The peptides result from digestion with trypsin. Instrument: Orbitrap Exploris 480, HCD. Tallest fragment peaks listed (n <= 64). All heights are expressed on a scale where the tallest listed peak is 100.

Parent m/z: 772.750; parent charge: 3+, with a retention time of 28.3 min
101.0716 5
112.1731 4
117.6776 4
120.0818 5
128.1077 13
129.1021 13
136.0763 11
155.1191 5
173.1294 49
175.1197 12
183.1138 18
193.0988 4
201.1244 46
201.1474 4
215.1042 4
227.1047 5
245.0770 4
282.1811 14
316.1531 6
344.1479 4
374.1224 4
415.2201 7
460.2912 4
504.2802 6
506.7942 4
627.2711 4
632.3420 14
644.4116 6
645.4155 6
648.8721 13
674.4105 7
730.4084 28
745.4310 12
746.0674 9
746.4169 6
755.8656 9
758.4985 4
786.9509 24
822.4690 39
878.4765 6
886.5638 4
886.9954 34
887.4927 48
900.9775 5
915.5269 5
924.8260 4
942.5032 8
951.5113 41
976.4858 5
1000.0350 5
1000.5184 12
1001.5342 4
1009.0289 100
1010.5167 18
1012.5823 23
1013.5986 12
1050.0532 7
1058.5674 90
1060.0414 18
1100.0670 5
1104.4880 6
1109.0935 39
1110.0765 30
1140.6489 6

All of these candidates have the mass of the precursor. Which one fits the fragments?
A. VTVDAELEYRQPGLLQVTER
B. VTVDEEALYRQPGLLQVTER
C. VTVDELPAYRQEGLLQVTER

Choice B, VTVDEEALYRQPGLLQVTER.

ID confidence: 99%
What each peak is: 1009.03 -> y17++; 1058.57 -> y18++; 173.13 -> a2; 887.49 -> y15++ isotope; 201.12 -> b2; 951.51 -> y16++; 1109.09 -> y19++; 822.47 -> y14++; 887.00 -> y15++; 730.41 -> y12++; 786.95 -> y13++; 1012.58 -> y9; 183.11 -> b2-H2O; 632.34 -> y5; 282.18 -> b3-H2O; 648.87 -> y11++; 175.12 -> y1; 745.43 -> y6; 1000.52 -> y17-NH3++; 136.08 -> imm(Y); 942.50 -> y16-H2O++; 415.22 -> b4; 1050.05 -> y18-NH3++; 316.15 -> int TVD; 1140.65 -> y10; 878.48 -> y15-NH3++; 504.28 -> y4; 101.07 -> imm(Q); 1100.07 -> y19-H2O++; 915.53 -> y8; 1000.04 -> y17-H2O++; 245.08 -> int DE; 506.79 -> y9++; 344.15 -> int VDE; 374.12 -> int DEE; 215.10 -> int VD